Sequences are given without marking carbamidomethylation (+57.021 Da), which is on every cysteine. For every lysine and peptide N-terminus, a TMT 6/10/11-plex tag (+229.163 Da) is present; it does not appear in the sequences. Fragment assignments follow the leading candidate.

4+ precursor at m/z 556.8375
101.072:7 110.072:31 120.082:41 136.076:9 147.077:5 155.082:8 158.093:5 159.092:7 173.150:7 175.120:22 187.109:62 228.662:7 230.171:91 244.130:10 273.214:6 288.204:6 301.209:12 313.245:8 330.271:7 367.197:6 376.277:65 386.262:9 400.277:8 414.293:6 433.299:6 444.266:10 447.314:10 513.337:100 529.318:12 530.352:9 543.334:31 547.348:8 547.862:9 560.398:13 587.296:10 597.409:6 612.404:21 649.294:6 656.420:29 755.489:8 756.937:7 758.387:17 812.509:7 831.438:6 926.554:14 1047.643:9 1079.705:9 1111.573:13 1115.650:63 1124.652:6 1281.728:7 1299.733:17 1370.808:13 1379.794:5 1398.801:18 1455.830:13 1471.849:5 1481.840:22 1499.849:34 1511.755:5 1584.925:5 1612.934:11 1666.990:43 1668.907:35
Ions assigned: y1 at 376.277, y2 at 513.337, y3 at 612.404, b1 at 301.209, b2 at 414.293, b3 at 529.318, b5 at 758.387, b6 at 1115.650, b8 at 1299.733, b9 at 1398.801, b10 at 1499.849, b11 at 1612.934, b8-H2O at 1281.728, b10-H2O at 1481.840, a1 at 273.214, a9 at 1370.808, a10 at 1471.849, immonium H at 110.072, tag ion at 230.171
Putative peptide: AIDNDKPSVTLVHK (99%)
Calculated monoisotopic mass: 2223.3196 Da | Precursor error: +0.6 ppm | Explained intensity: 49% | Protein's organism: Cupriavidus necator | Order not shown by the fragments: N4-D5, P7-S8

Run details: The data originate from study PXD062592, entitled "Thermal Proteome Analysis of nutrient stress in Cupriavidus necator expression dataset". Species of origin: Cupriavidus necator H16. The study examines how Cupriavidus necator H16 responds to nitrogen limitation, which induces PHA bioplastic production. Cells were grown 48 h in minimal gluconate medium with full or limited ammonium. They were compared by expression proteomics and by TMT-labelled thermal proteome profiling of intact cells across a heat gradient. The sample: strain: H16; material: cells. The proteins had been digested by trypsin. Spectra were acquired on Q Exactive. Fragments with a clear isotope pattern were recalculated as singly charged ions.